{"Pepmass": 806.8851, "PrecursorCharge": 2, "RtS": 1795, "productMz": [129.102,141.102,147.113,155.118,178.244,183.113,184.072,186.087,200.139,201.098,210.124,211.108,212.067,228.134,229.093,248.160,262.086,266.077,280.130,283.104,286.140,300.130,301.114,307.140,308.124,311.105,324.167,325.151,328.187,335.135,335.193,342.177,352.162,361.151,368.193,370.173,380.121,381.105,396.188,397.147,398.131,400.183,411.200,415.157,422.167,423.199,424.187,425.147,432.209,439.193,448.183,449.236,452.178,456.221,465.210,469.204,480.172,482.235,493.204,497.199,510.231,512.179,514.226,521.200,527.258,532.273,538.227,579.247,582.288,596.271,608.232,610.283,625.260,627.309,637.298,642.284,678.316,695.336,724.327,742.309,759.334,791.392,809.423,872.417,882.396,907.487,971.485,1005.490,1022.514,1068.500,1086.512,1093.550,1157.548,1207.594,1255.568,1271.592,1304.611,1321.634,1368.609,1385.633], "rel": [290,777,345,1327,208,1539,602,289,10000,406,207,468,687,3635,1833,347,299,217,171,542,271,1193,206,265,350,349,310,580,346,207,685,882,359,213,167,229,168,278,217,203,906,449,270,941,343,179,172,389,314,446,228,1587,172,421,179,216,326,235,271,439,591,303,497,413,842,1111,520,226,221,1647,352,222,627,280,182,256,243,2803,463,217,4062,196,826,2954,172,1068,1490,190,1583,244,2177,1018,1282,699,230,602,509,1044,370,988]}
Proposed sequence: NINNADVIYM[Oxidation]NSTK (prob. 99%)
PTMs: oxidation on M10 | Chemical formula: C67H109N19O25S | Calculated monoisotopic mass: 1611.7563 Da | Error: -0.4 ppm | Matched intensity: 76% | Order taken from the database: N1-I2
Assignments:
y1	147.113
y2	248.160
y3	335.193
y4	449.236
y5	596.271
y6	759.334
y7	872.417
y8	971.485
y9	1086.512
y10	1157.548
y11	1271.592
y12	1385.633
b2	228.134
b3	342.177
b4	456.221
b5	527.258
b6	642.284
y1-H2O	129.102
y4-NH3	432.209
y5-CH4SO	532.273
y5-NH3	579.247
y6-CH4SO	695.336
y6-NH3	742.309
y8-CH4SO	907.487
y9-CH4SO	1022.514
y9-H2O	1068.500
y10-CH4SO	1093.550
y11-CH4SO	1207.594
y12-CH4SO	1321.634
y12-NH3	1368.609
b2-H2O	210.124
b2-NH3	211.108
b3-H2O	324.167
b3-NH3	325.151
b4-NH3	439.193
b5-NH3	510.231
b6-NH3	625.260
b7-NH3	724.327
a2	200.139
int. NA	186.087
int. NN-CO	201.098
int. NN	229.093
int. M[Oxidation]N	262.086
int. ADV	286.140
int. NNA	300.130
int. NAD	301.114
int. YM[Oxidation]	311.105
int. DVI	328.187
int. NADV	400.183
int. NNAD	415.157
int. IYM[Oxidation]	424.187
int. YM[Oxidation]N	425.147
int. YM[Oxidation]NS	512.179

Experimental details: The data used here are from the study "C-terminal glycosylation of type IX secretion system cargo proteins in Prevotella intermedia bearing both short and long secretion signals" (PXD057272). Derived from Prevotella intermedia ATCC 25611 = DSM 20706. Experimental condition: strain: ATCC 25611; medium: brain-heart infusion and tryptic soy broth with hemin, vitamin K and cysteine; time: 24 h growth. For digestion, trypsin was used. Spectra were acquired on Orbitrap Fusion Lumos.